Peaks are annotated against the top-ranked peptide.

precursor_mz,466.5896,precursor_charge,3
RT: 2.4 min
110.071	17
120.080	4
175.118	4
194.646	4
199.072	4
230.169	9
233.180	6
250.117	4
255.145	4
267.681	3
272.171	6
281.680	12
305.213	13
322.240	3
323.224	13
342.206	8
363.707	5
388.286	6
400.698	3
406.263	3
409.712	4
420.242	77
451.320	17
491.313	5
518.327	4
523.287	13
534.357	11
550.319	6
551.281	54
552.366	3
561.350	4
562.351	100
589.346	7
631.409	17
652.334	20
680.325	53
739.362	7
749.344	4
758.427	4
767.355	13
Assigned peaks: 451.320 y1+; 534.357 y2+; 267.681 y2++; 631.409 y3+; 420.242 b1+; 551.281 b2+; 680.325 b3+; 767.355 b4+; 749.344 b4-H2O+; 523.287 a2+; 652.334 a3+; 739.362 a4+; 305.213 cleaved tag
Best match: [+304.2071]-DMESPT[-18.0106]K[+304.2071]
Conf.: fairly high, 85%
Modifications: a TMTpro tag on the N-terminus, dehydration on T6 and a TMTpro tag on K7
Share of listed intensity explained: 54%
Cleavages seen: 6 of 6
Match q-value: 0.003
Observed mass: 1396.747 Da

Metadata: This one is from Homo sapiens. The sample: run type: fraction series; material: spinal cord tissue; extract: high-pH reversed-phase peptide fraction; fraction: 60. The protein sample was treated with trypsin for digestion. Instrument = Orbitrap Astral; fragmentation = HCD.